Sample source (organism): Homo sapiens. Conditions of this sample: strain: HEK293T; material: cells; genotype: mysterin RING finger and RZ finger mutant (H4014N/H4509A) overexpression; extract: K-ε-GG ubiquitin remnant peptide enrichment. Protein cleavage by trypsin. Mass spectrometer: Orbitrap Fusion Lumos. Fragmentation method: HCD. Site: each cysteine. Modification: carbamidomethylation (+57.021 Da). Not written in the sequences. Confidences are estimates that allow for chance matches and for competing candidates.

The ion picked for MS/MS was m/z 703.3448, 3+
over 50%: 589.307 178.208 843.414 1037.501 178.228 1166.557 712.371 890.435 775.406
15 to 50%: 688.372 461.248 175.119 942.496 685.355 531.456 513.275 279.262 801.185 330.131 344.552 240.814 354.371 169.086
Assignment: K[GG]NGVQAMVEFDSVQSAQR (0.99)
Molecular formula: C87H142N28O31S
Theoretical neutral mass: 2107.0117 Da
Precursor mass error: +0.4 ppm
Intensity explained: 61%
Species: Homo sapiens
Residues the ladder does not order: K1-V4, Q5-A6, S15-Q17
Marked peaks: 175.119 y1+, 461.248 y4+, 513.275 b4+, 589.307 y5+, 688.372 y6+, 712.371 b6+, 775.406 y7+, 843.414 b7+, 890.435 y8+, 1037.501 y9+, 1166.557 y10+